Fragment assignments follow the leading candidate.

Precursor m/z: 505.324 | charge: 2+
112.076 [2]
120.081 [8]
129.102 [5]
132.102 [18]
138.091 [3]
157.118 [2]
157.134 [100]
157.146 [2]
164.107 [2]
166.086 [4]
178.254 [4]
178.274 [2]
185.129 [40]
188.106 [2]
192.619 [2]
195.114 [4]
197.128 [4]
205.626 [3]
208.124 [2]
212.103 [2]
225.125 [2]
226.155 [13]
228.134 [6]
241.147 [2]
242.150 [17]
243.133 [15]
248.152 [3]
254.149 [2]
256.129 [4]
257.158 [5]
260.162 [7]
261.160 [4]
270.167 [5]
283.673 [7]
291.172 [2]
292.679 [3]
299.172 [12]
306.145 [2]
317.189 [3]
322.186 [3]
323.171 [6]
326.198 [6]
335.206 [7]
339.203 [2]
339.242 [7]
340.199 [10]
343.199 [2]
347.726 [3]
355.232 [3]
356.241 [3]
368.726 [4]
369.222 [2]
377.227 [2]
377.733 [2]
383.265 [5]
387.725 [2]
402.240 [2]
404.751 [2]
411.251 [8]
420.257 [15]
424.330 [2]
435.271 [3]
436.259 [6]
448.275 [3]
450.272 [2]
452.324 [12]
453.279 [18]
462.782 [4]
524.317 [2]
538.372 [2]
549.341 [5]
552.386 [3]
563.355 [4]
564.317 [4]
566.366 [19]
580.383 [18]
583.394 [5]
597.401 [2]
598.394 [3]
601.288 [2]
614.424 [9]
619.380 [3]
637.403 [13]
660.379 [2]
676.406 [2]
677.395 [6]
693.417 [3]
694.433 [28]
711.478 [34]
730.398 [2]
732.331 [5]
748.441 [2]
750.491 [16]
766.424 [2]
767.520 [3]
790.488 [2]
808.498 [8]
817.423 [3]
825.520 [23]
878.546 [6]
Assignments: 132.102 = y1, 157.134 = a2, 185.129 = b2, 212.103 = int(NP), 226.155 = int(PK), 228.134 = int(IN), 242.150 = y2-H2O, 243.133 = y2-NH3, 254.149 = b5-NH3++, 260.162 = y2, 299.172 = b3, 339.242 = int(PKL), 340.199 = int(NPK), 347.726 = y6-NH3++, 355.232 = y3-H2O, 356.241 = y6++, 404.751 = y7-NH3++, 452.324 = int(PKLL), 453.279 = int(INPK), 524.317 = b5, 580.383 = int(PKLLQ), 597.401 = y5-NH3, 614.424 = y5, 637.403 = b6, 711.478 = y6, 750.491 = b7, 808.498 = y7-NH3, 825.520 = y7, 878.546 = b8
Assignment: AINPKLLQL
Estimated probability: 99%
Alternatives: none
PTMs: none
Bonds covered: 7 of 8
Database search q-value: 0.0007
From protein: Probable ATP-dependent RNA helicase DDX5 (DDX5, P17844)
Residues whose order the peaks leave open: A1-I2

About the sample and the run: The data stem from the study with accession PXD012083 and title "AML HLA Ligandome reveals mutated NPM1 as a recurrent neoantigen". The specimen is from Homo sapiens. The sample: clinical group: acute myeloid leukemia; extract: HLA-bound peptides (immunoprecipitation). The spectra come from peptides that were not subjected to protease digestion. Fragmentation = HCD.